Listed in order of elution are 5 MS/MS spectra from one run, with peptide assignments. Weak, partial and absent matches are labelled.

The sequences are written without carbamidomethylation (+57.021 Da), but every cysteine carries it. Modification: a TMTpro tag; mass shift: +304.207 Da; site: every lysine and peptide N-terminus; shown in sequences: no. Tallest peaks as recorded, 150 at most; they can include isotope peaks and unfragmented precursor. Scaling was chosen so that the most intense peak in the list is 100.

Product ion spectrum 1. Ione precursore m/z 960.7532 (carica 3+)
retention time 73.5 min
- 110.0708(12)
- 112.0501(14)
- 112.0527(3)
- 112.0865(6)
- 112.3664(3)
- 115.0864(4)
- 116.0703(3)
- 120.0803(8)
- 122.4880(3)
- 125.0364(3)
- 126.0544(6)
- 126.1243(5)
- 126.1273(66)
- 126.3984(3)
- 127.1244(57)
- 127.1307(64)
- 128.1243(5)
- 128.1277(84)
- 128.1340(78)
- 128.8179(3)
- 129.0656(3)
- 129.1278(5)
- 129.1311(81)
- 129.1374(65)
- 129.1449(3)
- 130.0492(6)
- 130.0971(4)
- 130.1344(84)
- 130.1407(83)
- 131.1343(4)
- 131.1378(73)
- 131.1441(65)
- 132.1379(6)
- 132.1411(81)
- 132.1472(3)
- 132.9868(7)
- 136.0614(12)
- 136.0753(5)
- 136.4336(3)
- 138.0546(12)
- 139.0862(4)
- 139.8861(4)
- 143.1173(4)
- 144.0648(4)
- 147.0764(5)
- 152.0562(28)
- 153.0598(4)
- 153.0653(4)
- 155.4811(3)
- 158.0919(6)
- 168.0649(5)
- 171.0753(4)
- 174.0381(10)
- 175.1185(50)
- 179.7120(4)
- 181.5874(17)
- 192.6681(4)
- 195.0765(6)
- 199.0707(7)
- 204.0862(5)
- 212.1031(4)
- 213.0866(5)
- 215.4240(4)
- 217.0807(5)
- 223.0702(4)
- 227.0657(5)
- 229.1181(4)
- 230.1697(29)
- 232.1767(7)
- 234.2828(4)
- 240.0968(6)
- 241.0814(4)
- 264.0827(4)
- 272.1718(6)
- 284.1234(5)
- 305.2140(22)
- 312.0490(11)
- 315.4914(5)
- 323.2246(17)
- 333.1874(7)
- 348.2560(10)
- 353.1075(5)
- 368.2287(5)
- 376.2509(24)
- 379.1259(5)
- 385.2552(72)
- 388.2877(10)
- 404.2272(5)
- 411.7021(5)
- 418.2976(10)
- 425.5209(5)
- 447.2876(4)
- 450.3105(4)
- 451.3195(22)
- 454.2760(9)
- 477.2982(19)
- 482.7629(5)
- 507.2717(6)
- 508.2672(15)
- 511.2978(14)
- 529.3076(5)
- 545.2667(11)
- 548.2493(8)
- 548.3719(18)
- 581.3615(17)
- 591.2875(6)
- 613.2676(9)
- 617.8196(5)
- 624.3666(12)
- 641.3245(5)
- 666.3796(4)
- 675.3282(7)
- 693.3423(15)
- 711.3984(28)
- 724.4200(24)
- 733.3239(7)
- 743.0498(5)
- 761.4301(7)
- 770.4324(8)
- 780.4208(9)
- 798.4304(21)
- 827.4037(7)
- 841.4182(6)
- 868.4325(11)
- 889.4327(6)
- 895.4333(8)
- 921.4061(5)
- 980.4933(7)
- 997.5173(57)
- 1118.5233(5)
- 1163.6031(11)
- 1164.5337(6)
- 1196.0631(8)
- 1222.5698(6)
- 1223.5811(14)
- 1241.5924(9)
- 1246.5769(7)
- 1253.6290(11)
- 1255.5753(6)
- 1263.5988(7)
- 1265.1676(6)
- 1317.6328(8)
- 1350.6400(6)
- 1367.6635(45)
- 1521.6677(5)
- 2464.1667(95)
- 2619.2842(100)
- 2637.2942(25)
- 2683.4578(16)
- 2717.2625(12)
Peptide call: ATFSSM[Oxidation]SGLDS[Phospho]VSDSGEGRGS[Phospho]PLR - 0.50; ATFSSM[Oxidation]SGLDSVS[Phospho]DSGEGRGS[Phospho]PLR - 0.40; ATFSSM[Oxidation]S[Phospho]GLDSVSDSGEGRGS[Phospho]PLR - 0.05
Localization is not certain.
Measured neutral mass: 2879.238 Da
Ion assignments (first sequence): [(128.1277, "tag reporter"), (130.1344, "tag reporter"), (130.1407, "tag reporter"), (129.1311, "tag reporter"), (132.1411, "tag reporter"), (128.1340, "tag reporter"), (131.1378, "tag reporter"), (385.2552, "y3"), (126.1273, "tag reporter"), (131.1441, "tag reporter"), (129.1374, "tag reporter"), (127.1307, "tag reporter"), (997.5173, "y10-H3PO4"), (127.1244, "tag reporter"), (175.1185, "y1"), (711.3984, "b4"), (724.4200, "y7-H3PO4"), (376.2509, "b1"), (305.2140, "tag ion"), (798.4304, "b5"), (477.2982, "b2"), (511.2978, "y5-H3PO4"), (624.3666, "b3"), (1253.6290, "b10-CH4SO"), (348.2560, "a1"), (454.2760, "y4-H3PO4"), (780.4208, "b5-H2O"), (120.0803, "Imm-F"), (1317.6328, "b10"), (548.2493, "y10++"), (770.4324, "a5"), (733.3239, "y14-H3PO4++"), (158.0919, "y1-NH3"), (132.1379, "tag reporter"), (112.0865, "Imm-R-NH3"), (126.1243, "tag reporter"), (129.1278, "tag reporter"), (379.1259, "SM[Oxidation]SG internal"), (411.7021, "y7++"), (128.1243, "tag reporter"), (368.2287, "y3-NH3"), (131.1343, "tag reporter"), (132.1472, "tag reporter"), (129.1449, "tag reporter")]

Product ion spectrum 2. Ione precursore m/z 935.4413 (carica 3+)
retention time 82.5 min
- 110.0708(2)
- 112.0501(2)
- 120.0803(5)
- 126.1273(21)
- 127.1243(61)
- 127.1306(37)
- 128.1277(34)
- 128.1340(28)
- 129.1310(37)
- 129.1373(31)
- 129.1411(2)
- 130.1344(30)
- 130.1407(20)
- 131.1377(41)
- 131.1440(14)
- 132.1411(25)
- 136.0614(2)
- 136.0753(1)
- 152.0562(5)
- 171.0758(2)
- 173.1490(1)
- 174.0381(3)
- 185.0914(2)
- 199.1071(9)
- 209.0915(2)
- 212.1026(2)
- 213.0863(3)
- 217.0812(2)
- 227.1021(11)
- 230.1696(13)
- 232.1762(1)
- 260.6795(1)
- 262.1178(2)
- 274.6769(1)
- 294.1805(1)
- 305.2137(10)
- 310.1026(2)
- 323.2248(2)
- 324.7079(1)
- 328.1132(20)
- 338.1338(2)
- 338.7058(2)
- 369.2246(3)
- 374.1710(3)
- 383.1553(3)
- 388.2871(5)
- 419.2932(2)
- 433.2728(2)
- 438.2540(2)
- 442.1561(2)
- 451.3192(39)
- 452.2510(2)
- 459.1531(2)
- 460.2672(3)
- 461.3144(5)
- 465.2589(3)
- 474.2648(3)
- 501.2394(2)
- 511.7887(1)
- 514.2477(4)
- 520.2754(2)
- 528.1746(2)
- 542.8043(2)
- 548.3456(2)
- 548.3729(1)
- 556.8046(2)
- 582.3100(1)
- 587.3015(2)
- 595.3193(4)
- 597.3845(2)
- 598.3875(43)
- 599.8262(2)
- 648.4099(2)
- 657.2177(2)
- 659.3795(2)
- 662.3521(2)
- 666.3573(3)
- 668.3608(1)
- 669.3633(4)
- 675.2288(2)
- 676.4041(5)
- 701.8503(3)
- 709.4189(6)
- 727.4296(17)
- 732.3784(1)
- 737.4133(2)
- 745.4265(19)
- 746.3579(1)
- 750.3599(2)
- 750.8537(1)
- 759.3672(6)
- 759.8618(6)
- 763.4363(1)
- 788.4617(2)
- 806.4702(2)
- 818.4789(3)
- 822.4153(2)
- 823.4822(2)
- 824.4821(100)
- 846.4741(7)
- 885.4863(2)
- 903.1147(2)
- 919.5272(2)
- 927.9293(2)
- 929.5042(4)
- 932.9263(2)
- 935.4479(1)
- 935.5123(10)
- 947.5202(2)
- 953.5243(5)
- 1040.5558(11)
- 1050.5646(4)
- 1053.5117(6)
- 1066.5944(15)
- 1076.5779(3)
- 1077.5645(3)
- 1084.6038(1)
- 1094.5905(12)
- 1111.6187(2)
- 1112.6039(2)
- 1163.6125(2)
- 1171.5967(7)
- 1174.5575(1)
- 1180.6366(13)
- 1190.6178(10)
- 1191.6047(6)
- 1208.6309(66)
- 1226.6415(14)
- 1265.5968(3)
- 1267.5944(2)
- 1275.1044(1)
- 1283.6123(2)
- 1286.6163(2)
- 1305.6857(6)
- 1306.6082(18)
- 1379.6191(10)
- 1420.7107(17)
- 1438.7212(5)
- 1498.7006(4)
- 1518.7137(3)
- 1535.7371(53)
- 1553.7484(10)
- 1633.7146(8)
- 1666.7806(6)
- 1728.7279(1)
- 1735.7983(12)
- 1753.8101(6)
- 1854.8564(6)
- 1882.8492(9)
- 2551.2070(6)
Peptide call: RSQS[Phospho]TTFNPDDMSEPEFK - 0.50; RSQSTT[Phospho]FNPDDMSEPEFK - 0.25; RSQST[Phospho]TFNPDDMSEPEFK - 0.20
Localization is not certain.
Measured neutral mass: 2803.302 Da
Ion assignments (first sequence): [(824.4821, "y4"), (1208.6309, "b8-H3PO4"), (127.1243, "tag reporter"), (1535.7371, "b11-H3PO4"), (598.3875, "y2"), (131.1377, "tag reporter"), (451.3192, "y1"), (127.1306, "tag reporter"), (129.1310, "tag reporter"), (128.1277, "tag reporter"), (129.1373, "tag reporter"), (130.1344, "tag reporter"), (128.1340, "tag reporter"), (132.1411, "tag reporter"), (126.1273, "tag reporter"), (130.1407, "tag reporter"), (328.1132, "PDD internal"), (745.4265, "b4-H3PO4"), (1306.6082, "b8"), (1420.7107, "b10-H3PO4"), (727.4296, "y3"), (131.1440, "tag reporter"), (1094.5905, "b7-H3PO4"), (1040.5558, "y6"), (227.1021, "EP internal"), (305.2137, "tag ion"), (1882.8492, "b14-H3PO4"), (199.1071, "EP-CO internal"), (1633.7146, "b11"), (846.4741, "b5-H3PO4"), (1171.5967, "y7"), (1753.8101, "b13-H3PO4"), (1666.7806, "b12-H3PO4"), (709.4189, "y3-H2O"), (1305.6857, "b9-H3PO4"), (953.5243, "y5"), (461.3144, "b1"), (120.0803, "Imm-F"), (676.4041, "b3"), (1498.7006, "y10"), (514.2477, "b6-H2O++"), (213.0863, "PD internal"), (474.2648, "b6-H3PO4++"), (374.1710, "PEF internal"), (548.3456, "b2"), (947.5202, "b6-H3PO4"), (338.7058, "b3++"), (459.1531, "PDDM internal"), (806.4702, "y4-H2O"), (675.2288, "PDDMSE internal"), (217.0812, "SE internal"), (659.3795, "b3-NH3"), (442.1561, "NPDD internal"), (1286.6163, "y8"), (209.0915, "EP-H2O internal"), (648.4099, "a3"), (129.1411, "tag reporter"), (262.1178, "FN internal"), (185.0914, "PD-CO internal"), (212.1026, "NP internal"), (274.6769, "b2++"), (1174.5575, "b7-H2O")]

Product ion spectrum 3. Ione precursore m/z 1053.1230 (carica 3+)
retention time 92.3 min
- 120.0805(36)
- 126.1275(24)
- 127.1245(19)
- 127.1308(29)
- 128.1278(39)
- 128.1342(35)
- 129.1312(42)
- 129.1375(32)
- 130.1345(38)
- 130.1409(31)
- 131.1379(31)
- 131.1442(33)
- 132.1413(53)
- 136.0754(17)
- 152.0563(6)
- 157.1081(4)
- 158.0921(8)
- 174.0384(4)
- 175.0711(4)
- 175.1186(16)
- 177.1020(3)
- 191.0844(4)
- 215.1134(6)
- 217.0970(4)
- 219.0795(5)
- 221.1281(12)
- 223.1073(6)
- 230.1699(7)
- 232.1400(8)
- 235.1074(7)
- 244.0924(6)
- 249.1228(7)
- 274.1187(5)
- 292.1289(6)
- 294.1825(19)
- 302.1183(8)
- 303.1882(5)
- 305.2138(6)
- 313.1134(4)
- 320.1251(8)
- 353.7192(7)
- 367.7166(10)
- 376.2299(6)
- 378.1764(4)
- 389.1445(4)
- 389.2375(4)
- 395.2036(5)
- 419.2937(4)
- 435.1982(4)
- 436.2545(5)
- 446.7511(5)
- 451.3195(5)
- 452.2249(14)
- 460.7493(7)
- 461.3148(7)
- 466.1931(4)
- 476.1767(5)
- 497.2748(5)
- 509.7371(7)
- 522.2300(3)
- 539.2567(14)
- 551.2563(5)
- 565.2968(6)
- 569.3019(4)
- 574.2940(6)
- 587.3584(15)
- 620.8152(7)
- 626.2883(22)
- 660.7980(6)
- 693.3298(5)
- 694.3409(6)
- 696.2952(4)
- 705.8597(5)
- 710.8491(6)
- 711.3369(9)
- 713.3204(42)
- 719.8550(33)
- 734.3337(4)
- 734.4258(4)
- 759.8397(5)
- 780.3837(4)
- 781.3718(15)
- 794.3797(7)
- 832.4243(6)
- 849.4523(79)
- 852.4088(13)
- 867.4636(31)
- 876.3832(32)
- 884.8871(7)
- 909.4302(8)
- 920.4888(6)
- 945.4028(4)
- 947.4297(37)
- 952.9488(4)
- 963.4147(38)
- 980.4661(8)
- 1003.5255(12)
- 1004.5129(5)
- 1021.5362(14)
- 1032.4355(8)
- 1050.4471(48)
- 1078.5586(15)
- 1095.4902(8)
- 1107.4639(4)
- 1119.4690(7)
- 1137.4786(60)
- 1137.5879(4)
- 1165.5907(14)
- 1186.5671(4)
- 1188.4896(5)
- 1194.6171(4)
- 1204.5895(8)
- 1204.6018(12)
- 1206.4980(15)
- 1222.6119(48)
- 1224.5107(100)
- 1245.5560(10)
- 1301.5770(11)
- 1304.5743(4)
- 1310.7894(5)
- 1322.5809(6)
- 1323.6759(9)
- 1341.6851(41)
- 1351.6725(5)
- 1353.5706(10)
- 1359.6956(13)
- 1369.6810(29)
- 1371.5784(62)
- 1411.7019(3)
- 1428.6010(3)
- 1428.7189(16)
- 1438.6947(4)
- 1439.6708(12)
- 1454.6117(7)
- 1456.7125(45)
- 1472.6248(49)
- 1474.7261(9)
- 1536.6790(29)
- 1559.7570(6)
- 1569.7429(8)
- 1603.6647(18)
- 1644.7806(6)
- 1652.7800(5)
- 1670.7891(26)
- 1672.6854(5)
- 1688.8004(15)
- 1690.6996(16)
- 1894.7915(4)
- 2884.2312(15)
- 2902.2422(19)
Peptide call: RGS[Phospho]FDATGSGFSMTFSSSSYSSSGYGR - 0.99
Mods: phosphorylation on S3
Formula: C125[13C]7H195N34[15N]2O50PS
Calculated monoisotopic mass: 3156.3457 Da
Explained intensity: 74%
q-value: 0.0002
Measured neutral mass: 3156.347 Da
Residues whose order the peaks leave open: G2-D5, T7-S9
Ion assignments: [(1224.5107, "y12"), (849.4523, "b5-H3PO4"), (1371.5784, "y13"), (1137.4786, "y11"), (132.1413, "tag reporter"), (1472.6248, "y14"), (1050.4471, "y10"), (1222.6119, "b10-H3PO4"), (1456.7125, "b12-H3PO4"), (129.1312, "tag reporter"), (713.3204, "y7"), (128.1278, "tag reporter"), (130.1345, "tag reporter"), (963.4147, "y9"), (947.4297, "b5"), (120.0805, "Imm-F"), (128.1342, "tag reporter"), (131.1442, "tag reporter"), (876.3832, "y8"), (129.1375, "tag reporter"), (131.1379, "tag reporter"), (130.1409, "tag reporter"), (127.1308, "tag reporter"), (1369.6810, "b11-H3PO4"), (1536.6790, "b12-H2O"), (126.1275, "tag reporter"), (626.2883, "y6"), (294.1825, "b3-H3PO4++"), (127.1245, "tag reporter"), (1603.6647, "y15"), (136.0754, "Imm-Y"), (175.1186, "y1"), (1690.6996, "y16"), (1688.8004, "b14-H3PO4"), (587.3584, "b3-H3PO4"), (1078.5586, "b8-H3PO4"), (1206.4980, "y12-H2O"), (539.2567, "y5"), (1021.5362, "b7-H3PO4"), (1165.5907, "b9-H3PO4"), (452.2249, "y4"), (221.1281, "TF-CO internal"), (1353.5706, "b23++"), (1245.5560, "b9-H2O"), (367.7166, "b4-H3PO4++"), (158.0921, "y1-NH3"), (302.1183, "SMT-H2O internal"), (1032.4355, "y10-H2O"), (232.1400, "y2"), (320.1251, "SMT internal"), (461.3148, "b1"), (884.8871, "b14-H2O++"), (509.7371, "b6++"), (794.3797, "b13-H3PO4++"), (235.1074, "FS internal"), (1454.6117, "y14-H2O"), (249.1228, "TF internal"), (1119.4690, "y11-H2O"), (460.7493, "b6-H3PO4++"), (305.2138, "tag ion"), (292.1289, "SGF internal"), (660.7980, "b10++"), (215.1134, "y2-NH3"), (920.4888, "b6-H3PO4"), (1672.6854, "y16-H2O"), (551.2563, "b7-H2O++"), (274.1187, "SGF-H2O internal"), (219.0795, "SM internal"), (395.2036, "y3"), (191.0844, "SM-CO internal"), (1304.5743, "b23-H3PO4++"), (1894.7915, "y18"), (435.1982, "y4-NH3"), (734.4258, "b4-H3PO4"), (734.3337, "b11++"), (378.1764, "y3-NH3"), (696.2952, "y7-NH3"), (217.0970, "FS-H2O internal"), (157.1081, "y1-H2O"), (945.4028, "y9-H2O"), (175.0711, "SS internal"), (522.2300, "y5-NH3")]

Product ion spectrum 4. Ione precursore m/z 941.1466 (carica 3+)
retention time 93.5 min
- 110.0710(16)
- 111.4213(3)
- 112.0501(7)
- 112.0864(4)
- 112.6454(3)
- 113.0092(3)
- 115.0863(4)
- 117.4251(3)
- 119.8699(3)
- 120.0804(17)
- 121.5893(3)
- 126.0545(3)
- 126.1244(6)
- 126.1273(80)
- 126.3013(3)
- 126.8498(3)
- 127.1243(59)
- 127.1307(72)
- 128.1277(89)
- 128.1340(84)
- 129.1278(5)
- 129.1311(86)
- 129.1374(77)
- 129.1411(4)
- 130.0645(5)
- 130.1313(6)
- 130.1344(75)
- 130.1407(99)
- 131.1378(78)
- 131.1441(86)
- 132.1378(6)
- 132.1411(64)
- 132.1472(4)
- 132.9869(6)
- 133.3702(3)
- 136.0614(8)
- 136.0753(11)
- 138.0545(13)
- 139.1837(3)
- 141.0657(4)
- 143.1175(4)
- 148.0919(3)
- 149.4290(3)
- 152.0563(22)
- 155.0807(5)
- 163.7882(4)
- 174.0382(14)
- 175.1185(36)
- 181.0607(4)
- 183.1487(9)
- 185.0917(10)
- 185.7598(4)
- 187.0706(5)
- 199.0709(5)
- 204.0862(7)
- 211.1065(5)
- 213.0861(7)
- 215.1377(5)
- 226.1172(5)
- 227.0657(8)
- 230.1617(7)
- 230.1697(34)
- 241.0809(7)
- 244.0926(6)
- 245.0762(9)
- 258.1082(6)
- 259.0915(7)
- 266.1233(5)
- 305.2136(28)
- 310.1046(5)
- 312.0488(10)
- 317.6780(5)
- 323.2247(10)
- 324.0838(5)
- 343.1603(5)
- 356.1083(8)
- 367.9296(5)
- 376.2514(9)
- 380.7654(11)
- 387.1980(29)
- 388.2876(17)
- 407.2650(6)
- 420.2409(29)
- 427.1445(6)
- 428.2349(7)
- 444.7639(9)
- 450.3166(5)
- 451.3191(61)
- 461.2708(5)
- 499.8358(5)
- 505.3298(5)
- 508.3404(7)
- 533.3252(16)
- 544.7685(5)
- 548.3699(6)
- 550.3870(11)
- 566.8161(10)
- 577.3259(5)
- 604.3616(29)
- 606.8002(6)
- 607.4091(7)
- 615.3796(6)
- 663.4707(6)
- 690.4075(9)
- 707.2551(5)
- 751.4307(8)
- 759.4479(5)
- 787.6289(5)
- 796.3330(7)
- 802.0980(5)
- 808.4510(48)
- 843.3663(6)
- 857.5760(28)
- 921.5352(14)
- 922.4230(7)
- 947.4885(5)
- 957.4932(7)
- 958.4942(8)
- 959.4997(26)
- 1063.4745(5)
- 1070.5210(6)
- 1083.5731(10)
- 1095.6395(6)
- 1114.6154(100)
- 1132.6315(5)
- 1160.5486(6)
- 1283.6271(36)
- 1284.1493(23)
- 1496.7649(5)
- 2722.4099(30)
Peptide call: DLAFGITTSGVQDPEKS[Phospho]PDR - 0.98
Mods: phosphorylation on S17
Formula: C107[13C]14H196N27[15N]4O43P
Calculated monoisotopic mass: 2820.4192 Da
Explained intensity: 63%
Measured neutral mass: 2820.418 Da
Residues whose order the peaks leave open: T7-D13, P14-S17, P18-D19
Ion assignments: [(1114.6154, "y7-H3PO4"), (130.1407, "tag reporter"), (128.1277, "tag reporter"), (129.1311, "tag reporter"), (131.1441, "tag reporter"), (128.1340, "tag reporter"), (126.1273, "tag reporter"), (131.1378, "tag reporter"), (129.1374, "tag reporter"), (130.1344, "tag reporter"), (127.1307, "tag reporter"), (132.1411, "tag reporter"), (127.1243, "tag reporter"), (808.4510, "b5"), (175.1185, "y1"), (604.3616, "b3"), (420.2409, "b1"), (387.1980, "y3"), (305.2136, "tag ion"), (120.0804, "Imm-F"), (533.3252, "b2"), (921.5352, "b6"), (444.7639, "y5-H3PO4++"), (751.4307, "b4"), (606.8002, "y7++"), (130.1313, "tag reporter"), (132.1378, "tag reporter"), (126.1244, "tag reporter"), (505.3298, "a2"), (343.1603, "VQD internal"), (129.1278, "tag reporter"), (129.1411, "tag reporter"), (132.1472, "tag reporter"), (112.0864, "Imm-R-NH3")]

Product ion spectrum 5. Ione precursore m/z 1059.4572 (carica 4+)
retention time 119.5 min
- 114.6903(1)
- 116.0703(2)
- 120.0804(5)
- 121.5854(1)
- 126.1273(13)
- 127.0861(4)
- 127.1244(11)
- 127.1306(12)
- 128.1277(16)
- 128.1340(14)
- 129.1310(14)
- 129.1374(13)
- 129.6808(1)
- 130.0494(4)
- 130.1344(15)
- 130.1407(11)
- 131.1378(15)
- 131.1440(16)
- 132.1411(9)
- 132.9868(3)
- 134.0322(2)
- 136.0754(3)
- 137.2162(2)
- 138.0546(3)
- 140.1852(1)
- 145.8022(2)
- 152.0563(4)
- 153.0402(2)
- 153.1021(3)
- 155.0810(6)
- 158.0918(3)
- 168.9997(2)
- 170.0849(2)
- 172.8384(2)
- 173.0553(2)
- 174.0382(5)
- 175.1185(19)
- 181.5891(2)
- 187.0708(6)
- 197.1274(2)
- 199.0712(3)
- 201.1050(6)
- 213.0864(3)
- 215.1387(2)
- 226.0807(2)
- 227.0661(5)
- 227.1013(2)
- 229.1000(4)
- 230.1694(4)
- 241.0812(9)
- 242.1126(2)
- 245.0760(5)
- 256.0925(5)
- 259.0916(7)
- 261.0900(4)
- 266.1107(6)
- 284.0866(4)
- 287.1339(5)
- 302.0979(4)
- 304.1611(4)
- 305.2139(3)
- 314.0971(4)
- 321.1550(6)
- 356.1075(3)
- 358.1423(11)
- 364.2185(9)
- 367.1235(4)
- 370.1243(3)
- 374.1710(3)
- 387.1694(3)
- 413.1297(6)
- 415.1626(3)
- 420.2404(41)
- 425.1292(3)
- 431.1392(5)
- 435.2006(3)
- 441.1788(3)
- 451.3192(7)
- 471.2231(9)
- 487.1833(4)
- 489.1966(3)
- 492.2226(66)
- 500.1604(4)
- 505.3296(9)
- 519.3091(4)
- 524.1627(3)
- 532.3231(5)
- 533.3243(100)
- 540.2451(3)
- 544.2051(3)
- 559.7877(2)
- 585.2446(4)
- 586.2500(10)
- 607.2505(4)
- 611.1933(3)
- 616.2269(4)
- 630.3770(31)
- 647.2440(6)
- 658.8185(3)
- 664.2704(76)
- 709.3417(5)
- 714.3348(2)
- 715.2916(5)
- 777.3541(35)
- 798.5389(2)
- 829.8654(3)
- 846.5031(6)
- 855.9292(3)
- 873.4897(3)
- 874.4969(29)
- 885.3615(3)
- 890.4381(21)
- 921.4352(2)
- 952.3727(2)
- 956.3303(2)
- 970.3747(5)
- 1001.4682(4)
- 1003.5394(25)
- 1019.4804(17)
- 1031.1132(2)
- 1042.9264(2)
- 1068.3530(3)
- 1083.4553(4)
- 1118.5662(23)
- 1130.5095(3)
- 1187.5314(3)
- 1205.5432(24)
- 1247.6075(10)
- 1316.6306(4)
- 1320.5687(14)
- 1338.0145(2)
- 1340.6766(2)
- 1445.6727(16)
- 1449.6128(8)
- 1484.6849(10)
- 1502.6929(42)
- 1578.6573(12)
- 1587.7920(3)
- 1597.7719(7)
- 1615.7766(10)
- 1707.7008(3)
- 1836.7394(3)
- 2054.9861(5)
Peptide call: DLPPFEDES[Phospho]EGLLGTEGPMEEEEDGEELIGDGMER - 0.99
Mods: phosphorylation on S9
Formula: C168[13C]7H270N39[15N]2O74PS2
Calculated monoisotopic mass: 4233.7979 Da
Explained intensity: 80%
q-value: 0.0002
Measured neutral mass: 4233.800 Da
Residues whose order the peaks leave open: P4-F5, S9-M19, G25-E26
Ion assignments: [(533.3243, "b2"), (664.2704, "y6"), (492.2226, "y4"), (1502.6929, "b11-H3PO4"), (420.2404, "b1"), (777.3541, "y7"), (630.3770, "b3"), (874.4969, "b5"), (1003.5394, "b6"), (1205.5432, "y11"), (1118.5662, "b7"), (890.4381, "y8"), (175.1185, "y1"), (1019.4804, "y9"), (128.1277, "tag reporter"), (131.1440, "tag reporter"), (1445.6727, "b10-H3PO4"), (130.1344, "tag reporter"), (131.1378, "tag reporter"), (1320.5687, "y12"), (128.1340, "tag reporter"), (129.1310, "tag reporter"), (129.1374, "tag reporter"), (126.1273, "tag reporter"), (127.1306, "tag reporter"), (1578.6573, "y14"), (130.1407, "tag reporter"), (127.1244, "tag reporter"), (358.1423, "PME internal"), (586.2500, "PPFED internal"), (1247.6075, "b8"), (1615.7766, "b12-H3PO4"), (471.2231, "PPFE internal"), (505.3296, "a2"), (241.0812, "EE-H2O internal"), (132.1411, "tag reporter"), (1449.6128, "y13"), (259.0916, "EE internal"), (201.1050, "PM-CO internal"), (647.2440, "y6-NH3"), (187.0708, "EG internal"), (155.0810, "GP internal"), (846.5031, "a5"), (287.1339, "y2-NH3"), (431.1392, "EEDG internal"), (120.0804, "Imm-F"), (715.2916, "PPFEDE internal"), (227.0661, "ED-H2O internal"), (245.0760, "ED internal"), (302.0979, "EDG internal"), (1316.6306, "b9-H3PO4"), (607.2505, "y5"), (229.1000, "PM internal"), (304.1611, "y2"), (487.1833, "PMEE internal"), (127.0861, "GP-CO internal"), (616.2269, "PMEEE internal"), (1001.4682, "y9-H2O"), (261.0900, "ME internal"), (284.0866, "EDG-H2O internal"), (1187.5314, "y11-H2O"), (415.1626, "EGPM internal"), (1707.7008, "y15"), (158.0918, "y1-NH3"), (489.1966, "PFED internal"), (435.2006, "y3"), (1836.7394, "y16"), (305.2139, "tag ion"), (374.1710, "PFE internal"), (1130.5095, "y10-H2O"), (173.0553, "DG internal")]

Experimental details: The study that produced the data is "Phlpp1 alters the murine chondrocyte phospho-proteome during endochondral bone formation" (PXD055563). The analysed material came from Mus musculus. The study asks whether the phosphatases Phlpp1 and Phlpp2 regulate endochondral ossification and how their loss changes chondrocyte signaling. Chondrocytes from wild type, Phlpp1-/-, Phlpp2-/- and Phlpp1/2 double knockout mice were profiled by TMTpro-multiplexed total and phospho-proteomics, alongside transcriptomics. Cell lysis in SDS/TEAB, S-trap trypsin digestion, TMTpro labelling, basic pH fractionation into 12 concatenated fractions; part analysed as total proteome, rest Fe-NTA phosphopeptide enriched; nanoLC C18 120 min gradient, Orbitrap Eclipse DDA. Conditions of this sample: material: chondrocytes; extract: phosphopeptide enriched (Fe-NTA); fraction: 01. Digestion: trypsin.